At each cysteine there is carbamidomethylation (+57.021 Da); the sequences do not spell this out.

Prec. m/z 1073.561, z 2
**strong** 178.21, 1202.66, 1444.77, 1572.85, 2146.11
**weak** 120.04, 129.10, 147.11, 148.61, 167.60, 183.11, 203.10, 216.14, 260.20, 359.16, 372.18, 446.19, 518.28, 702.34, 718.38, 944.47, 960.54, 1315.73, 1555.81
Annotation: 129.10 y1-H2O+; 147.11 y1+; 203.10 a2+; 216.14 internal SK; 260.20 y2+; 359.16 b3+; 372.18 internal EIE; 446.19 b4+; 518.28 y4+; 702.34 b6+; 718.38 y6+; 944.47 b8+; 960.54 y8+; 1202.66 y10+; 1315.73 y11+; 1444.77 y12+; 1555.81 y13-NH3+; 1572.85 y13+; 2146.11 prec+
Ranked matches:
* TEQSKQEIELLESLEELK 0.99
Mods: none | Molecular formula: C92H156N22O36 | Calculated mass: 2145.1053 Da | Explained intensity: 84% | From protein: Splicing factor YJU2 (LOC113508139, A0A7E5X164) | Position in protein: 141-158 | Taxon: Trichoplusia ni

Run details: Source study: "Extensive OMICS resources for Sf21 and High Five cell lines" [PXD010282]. The study's record names Spodoptera frugiperda and Trichoplusia ni. The protease used was trypsin. Peaks come from MaxQuant's processed lists, in which most multiply charged fragments are given as 1+.